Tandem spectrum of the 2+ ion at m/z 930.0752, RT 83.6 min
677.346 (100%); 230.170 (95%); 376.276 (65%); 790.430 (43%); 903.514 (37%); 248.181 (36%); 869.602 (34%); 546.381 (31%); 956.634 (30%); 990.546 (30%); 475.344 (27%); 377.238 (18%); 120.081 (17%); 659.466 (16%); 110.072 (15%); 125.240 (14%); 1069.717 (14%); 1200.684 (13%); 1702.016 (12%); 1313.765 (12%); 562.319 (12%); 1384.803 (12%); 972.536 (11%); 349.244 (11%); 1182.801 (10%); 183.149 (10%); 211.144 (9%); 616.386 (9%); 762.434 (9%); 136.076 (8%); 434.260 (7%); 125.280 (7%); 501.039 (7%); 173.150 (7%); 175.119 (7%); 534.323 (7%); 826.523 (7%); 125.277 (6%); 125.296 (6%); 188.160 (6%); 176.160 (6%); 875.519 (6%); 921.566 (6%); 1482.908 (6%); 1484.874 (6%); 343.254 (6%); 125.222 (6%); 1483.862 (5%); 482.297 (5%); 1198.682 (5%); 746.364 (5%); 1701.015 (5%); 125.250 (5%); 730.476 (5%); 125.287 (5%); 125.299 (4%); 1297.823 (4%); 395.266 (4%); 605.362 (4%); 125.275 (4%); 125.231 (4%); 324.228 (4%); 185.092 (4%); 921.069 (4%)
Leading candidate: [+229.1629]-FGQDIISPLLAVK[+229.1629]
Confidence: almost certain, 99%
Lower-ranked matches: nothing close
Modifications: a TMT 6/10/11-plex tag on the N-terminus and a TMT 6/10/11-plex tag on K13; Theoretical neutral mass: 1858.1334 Da; Precursor mass error: +1.3 ppm; Share of listed intensity explained: 77%; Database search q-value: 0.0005; Protein: Sec1 family domain containing 1 (scfd1, A0A8C5B8M1); Location: 109-121; Organism: Gadus morhua; Precursor neutral mass: 1858.136 Da; Order taken from the database: P8-L9
Ion assignments: [(677.346, "b4"), (230.170, "whole tag"), (376.276, "y1"), (790.430, "b5"), (903.514, "b6"), (869.602, "y6"), (546.381, "y3"), (956.634, "y7"), (990.546, "b7"), (475.344, "y2"), (377.238, "b1"), (120.081, "imm. F"), (659.466, "y4"), (1069.717, "y8"), (1200.684, "b9"), (1313.765, "b10"), (562.319, "b3"), (1384.803, "b11"), (972.536, "b7-18"), (349.244, "a1"), (1182.801, "y9"), (183.149, "internal PL-28"), (211.144, "internal PL"), (762.434, "a5"), (434.260, "b2"), (534.323, "a3"), (875.519, "a6"), (921.566, "prec-17^2"), (1482.908, "y12"), (1484.874, "b12+i"), (1483.862, "b12"), (1297.823, "y10"), (395.266, "internal PLLA"), (324.228, "internal PLL"), (185.092, "internal SP"), (921.069, "prec-18^2")]

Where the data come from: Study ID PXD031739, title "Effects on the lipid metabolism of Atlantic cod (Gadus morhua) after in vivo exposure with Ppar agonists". The origin of the sample is Gadus morhua. Recorded for this sample: material: liver. Peptides were produced with trypsin as the protease. Spectra were recorded on Q Exactive using HCD fragmentation.